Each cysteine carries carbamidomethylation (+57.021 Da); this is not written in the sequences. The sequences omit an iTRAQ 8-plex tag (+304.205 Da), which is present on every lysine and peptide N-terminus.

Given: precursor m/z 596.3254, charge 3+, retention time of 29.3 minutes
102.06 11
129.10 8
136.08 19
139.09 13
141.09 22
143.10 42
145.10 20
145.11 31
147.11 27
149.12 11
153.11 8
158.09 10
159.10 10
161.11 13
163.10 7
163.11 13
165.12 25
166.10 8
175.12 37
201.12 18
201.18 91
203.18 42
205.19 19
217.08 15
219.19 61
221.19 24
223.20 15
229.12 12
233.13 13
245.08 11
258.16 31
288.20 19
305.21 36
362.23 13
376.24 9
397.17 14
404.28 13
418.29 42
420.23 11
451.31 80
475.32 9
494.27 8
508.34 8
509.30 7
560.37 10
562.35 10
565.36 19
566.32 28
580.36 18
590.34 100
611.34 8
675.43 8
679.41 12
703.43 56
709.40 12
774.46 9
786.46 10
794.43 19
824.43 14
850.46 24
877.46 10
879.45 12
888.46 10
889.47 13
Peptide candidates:
* LGDLM[+15.9949]IDEEK	0.99
Mods: oxidation on M5; Chemical formula: C63[13C]14H131N17[15N]2O26S; Precursor error: -5.6 ppm; Share of listed intensity explained: 32%; Bonds covered: 9 of 9; Taxon: Microcystis aeruginosa; Order not shown by the fragments: none
Labelled peaks: 590.34: b3, 451.31: y1, 703.43: b4, 418.29: b1, 305.21: intact tag, 850.46: b5, 580.36: y2, 824.43: y4, 709.40: y3, 102.06: E immonium, 786.46: b5-64, 562.35: a3, 475.32: b2, 675.43: a4

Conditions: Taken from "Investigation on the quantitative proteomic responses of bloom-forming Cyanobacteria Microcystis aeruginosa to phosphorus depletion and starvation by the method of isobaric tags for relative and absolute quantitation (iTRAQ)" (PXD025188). Origin (species): Microcystis aeruginosa. Sample details: strain: FACHB-905; material: cells; medium: BG-11 with varied phosphorus; time: 7 days; mixed conditions: phosphorus 5.4 mg/L (2 replicates), 0.054 mg/L (3 replicates), 0 mg/L (3 replicates); fraction: SCX fraction 6. Protein cleavage by trypsin. Measured on Q Exactive HF (HCD).